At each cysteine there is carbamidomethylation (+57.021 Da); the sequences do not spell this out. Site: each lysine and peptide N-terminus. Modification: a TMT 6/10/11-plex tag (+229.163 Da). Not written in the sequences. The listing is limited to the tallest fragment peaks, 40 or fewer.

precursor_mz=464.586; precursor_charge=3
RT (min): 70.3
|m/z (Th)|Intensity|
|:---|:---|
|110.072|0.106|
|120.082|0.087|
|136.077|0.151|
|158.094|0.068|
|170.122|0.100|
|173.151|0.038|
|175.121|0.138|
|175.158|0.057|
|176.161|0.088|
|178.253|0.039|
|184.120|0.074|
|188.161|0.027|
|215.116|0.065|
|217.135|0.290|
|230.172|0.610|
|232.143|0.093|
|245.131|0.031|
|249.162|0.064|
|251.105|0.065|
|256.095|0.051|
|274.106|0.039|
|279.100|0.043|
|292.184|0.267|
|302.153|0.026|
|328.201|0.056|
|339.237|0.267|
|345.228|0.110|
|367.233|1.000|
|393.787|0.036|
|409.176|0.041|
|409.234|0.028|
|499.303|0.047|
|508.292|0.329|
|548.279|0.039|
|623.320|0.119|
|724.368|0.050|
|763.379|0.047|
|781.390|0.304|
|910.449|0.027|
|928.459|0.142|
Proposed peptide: HPFGTDYLGR [99%]
Modified residues: only the fixed ones | Chemical formula: C61[13C]4H95N16[15N]O17 | Monoisotopic mass: 1390.7196 Da | Cleavages seen: 9 of 9 | Measured neutral mass: 1390.736 Da | Stretches of unproven order: none
Annotation:
m/z 110.072: Imm-H
m/z 120.082: Imm-F
m/z 136.077: Imm-Y
m/z 158.094: y1-NH3+
m/z 175.121: y1+
m/z 184.120: b1++
m/z 215.116: y2-NH3+
m/z 217.135: internal-PF-CO
m/z 230.172: cleaved tag
m/z 232.143: y2+
m/z 245.131: internal-PF
m/z 251.105: internal-DY-CO
m/z 256.095: internal-GTD-H2O
m/z 274.106: internal-GTD
m/z 279.100: internal-DY
m/z 302.153: internal-PFG
m/z 328.201: y3-NH3+
m/z 339.237: a1+
m/z 345.228: y3+
m/z 367.233: b1+
m/z 508.292: y4+
m/z 623.320: y5+
m/z 724.368: y6+
m/z 763.379: y7-H2O+
m/z 781.390: y7+
m/z 910.449: y8-H2O+
m/z 928.459: y8+

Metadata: The sample was taken from Desulfitobacterium hafniense DCB-2. Sample conditions: strain: DCB-2; material: cells; extract: OFF-Gel peptide fraction; fraction: 09. Protease: trypsin. Acquired on Orbitrap Fusion Lumos with HCD.